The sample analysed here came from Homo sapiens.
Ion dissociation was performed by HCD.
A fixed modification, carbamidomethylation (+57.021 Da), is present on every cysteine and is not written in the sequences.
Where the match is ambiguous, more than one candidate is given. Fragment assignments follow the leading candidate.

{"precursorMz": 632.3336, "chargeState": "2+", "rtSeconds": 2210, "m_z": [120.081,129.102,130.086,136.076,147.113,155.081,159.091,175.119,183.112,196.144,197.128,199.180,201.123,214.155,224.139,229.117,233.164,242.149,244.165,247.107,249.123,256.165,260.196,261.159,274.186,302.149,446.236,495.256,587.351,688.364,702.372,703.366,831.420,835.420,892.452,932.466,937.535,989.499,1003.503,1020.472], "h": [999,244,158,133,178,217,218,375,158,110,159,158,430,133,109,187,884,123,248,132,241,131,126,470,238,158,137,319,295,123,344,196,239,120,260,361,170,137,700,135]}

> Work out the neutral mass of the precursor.
1262.653 Da. Working: subtract the proton mass 1.00728 from the m/z, then multiply by 2.

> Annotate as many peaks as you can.
- y1, 175.119
- y2, 274.186
- y5, 587.351
- y6, 702.372
- y7, 831.420
- y8, 932.466
- y9, 1003.503
- b2, 261.159
- a2, 233.164
- internal EV-CO, 201.123
- internal EV, 229.117
- F immonium, 120.081

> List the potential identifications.
LFATEDALEVR
Confidence: very strong, 99%

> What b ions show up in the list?
b2.

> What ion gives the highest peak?
That's F immonium at m/z 120.081, in other words the immonium ion of phenylalanine.

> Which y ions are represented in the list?
y1, y2, y5, y6, y7, y8 and y9.

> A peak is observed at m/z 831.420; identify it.
The ion at m/z 831.420 is y7, corresponding to the last 7 residues (EDALEVR), charge 1+.